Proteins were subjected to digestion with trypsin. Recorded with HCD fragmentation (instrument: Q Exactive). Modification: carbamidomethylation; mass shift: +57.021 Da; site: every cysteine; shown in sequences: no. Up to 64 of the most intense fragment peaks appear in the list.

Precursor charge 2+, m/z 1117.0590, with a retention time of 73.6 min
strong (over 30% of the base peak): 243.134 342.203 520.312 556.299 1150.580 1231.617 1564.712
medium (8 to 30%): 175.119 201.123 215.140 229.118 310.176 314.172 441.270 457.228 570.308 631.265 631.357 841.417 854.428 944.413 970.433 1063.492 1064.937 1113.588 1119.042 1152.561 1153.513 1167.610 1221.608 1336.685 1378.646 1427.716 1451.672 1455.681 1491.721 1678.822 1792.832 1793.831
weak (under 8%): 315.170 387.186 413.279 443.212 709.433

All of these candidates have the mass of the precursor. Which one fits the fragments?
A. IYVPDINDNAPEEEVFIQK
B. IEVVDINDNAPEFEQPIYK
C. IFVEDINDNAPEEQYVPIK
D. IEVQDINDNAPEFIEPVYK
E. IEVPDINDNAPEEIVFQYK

Candidate B.

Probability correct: 0.99
Peaks accounted for:
ion	m/z
EV-CO internal	201.123
a2	215.140
EV internal	229.118
b2	243.134
y2	310.176
VVD internal	314.172
b3	342.203
b4	441.270
EVVD internal	443.212
y4	520.312
b5	556.299
y9	1150.580
y10	1221.608
y13	1564.712
y15	1792.832
b16-NH3	1793.831